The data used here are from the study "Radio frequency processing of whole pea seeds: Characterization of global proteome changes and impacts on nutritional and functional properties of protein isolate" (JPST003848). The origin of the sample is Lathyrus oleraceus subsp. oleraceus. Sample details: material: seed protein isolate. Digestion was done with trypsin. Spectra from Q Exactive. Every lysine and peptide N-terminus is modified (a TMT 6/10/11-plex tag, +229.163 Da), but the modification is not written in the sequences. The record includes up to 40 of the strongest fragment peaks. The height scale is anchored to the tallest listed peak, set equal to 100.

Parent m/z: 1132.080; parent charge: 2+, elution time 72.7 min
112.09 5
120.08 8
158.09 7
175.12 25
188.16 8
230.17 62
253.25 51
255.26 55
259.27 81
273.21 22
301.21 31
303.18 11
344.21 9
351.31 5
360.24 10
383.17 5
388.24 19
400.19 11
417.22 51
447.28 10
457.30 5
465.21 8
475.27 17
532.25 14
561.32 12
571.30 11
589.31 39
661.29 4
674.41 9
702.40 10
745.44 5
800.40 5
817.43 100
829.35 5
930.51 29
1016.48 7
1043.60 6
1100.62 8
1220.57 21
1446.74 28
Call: ASSNLDLLGFGINAEN[Deamidated]NQR (near certain, 99%)
Mods: deamidation on N16; Formula: C93[13C]4H156N27[15N]O34; Intensity explained: 72%; Bond coverage: 15 of 18; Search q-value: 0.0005
Interpreted peaks: {"112.09": "Imm-R-NH3", "120.08": "Imm-F", "158.09": "y1-NH3", "175.12": "y1", "230.17": "cleaved tag", "273.21": "a1", "301.21": "b1", "303.18": "y2", "360.24": "a2", "388.24": "b2", "400.19": "y3-NH3", "417.22": "y3", "447.28": "a3", "475.27": "b3", "532.25": "y4", "561.32": "a4", "571.30": "b4-H2O", "589.31": "b4", "661.29": "y5", "674.41": "a5", "702.40": "b5", "800.40": "b6-NH3", "817.43": "b6", "829.35": "y7-NH3", "930.51": "b7", "1016.48": "y9", "1043.60": "b8", "1100.62": "b9", "1220.57": "y11", "1446.74": "y13"}